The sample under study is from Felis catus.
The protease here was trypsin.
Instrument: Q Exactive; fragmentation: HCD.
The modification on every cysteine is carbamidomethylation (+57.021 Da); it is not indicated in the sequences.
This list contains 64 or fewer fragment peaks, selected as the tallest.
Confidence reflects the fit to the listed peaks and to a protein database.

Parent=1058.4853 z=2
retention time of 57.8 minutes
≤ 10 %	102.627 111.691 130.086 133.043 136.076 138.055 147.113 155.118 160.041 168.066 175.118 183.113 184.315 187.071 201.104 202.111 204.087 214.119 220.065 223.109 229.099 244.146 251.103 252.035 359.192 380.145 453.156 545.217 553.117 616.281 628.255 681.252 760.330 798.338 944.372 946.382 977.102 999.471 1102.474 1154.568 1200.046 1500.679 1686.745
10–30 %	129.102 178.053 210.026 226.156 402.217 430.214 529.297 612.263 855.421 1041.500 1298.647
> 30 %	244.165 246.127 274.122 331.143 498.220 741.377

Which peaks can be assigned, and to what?
y2+: 244.165
b3+: 331.143
a2+: 246.127
y7+: 741.377
internal PDGID: 498.220
b2+: 274.122
a4+: 402.217
y5+: 529.297
y9+: 1041.500
y1-H2O+: 129.102
y8+: 855.421
b4+: 430.214
y2-H2O+: 226.156
y12+: 1298.647
y1+: 147.113
y3+: 359.192
a1+: 133.043
y1-NH3+: 130.086
y16+: 1686.745
internal GE: 187.071
b10-H2O+: 944.372
b6+: 616.281
internal GVG: 214.119

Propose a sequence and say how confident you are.
CIGVGESDGSIWNPDGIDPK
P(correct): 99%

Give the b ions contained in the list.
b2, b3, b4 and b6.

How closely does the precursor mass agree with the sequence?
A theoretical m/z of 1058.4862 puts the error at -0.9 ppm.

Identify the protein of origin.
Glutamate dehydrogenase 1, mitochondrial (GLUD1, A0ABI7WMV6), residues 334 to 353.